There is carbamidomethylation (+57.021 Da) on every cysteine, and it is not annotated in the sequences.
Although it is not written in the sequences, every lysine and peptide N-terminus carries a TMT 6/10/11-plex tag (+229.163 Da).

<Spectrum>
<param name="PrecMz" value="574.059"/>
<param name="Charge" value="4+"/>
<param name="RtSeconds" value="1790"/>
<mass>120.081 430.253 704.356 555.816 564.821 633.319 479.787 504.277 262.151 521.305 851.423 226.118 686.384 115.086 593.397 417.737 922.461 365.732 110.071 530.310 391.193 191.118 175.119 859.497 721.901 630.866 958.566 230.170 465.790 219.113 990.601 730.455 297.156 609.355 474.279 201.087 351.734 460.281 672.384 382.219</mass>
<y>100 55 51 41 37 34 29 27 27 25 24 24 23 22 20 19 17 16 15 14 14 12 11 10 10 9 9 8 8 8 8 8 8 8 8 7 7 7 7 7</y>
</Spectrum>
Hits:
- HLIHEVTSPQAFAELESR	99%
Modifications: only the fixed ones; Calculated monoisotopic mass: 2292.2065 Da; Share of listed intensity explained: 81%; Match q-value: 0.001; From protein: 3-isopropylmalate dehydratase large subunit (leuC, A0AAD1DTY5); Location: 33-50; Neutral mass: 2292.207 Da
Fragment ions:
- 175.119: y1+
- 262.151: y2+
- 391.193: y3+
- 504.277: y4+
- 633.319: y5+
- 704.356: y6+
- 851.423: y7+
- 922.461: y8+
- 593.397: b3+
- 730.455: b4+
- 365.732: b4++
- 859.497: b5+
- 430.253: b5++
- 958.566: b6+
- 479.787: b6++
- 530.310: b7++
- 686.384: b10++
- 721.901: b11++
- 521.305: b7-H2O++
- 564.821: b8-H2O++
- 191.118: int(AF-CO)
- 201.087: int(AE)
- 219.113: int(AF)
- 226.118: int(PQ)
- 297.156: int(PQA)
- 110.071: imm(H)
- 120.081: imm(F)
- 230.170: cleaved tag

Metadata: The sample comes from Chryseobacterium sp. P567. The sample: strain: WX1; material: cells; time: 24 h; medium: doxycycline degradation medium. For digestion, trypsin was used. Instrument: Orbitrap Exploris 480, HCD.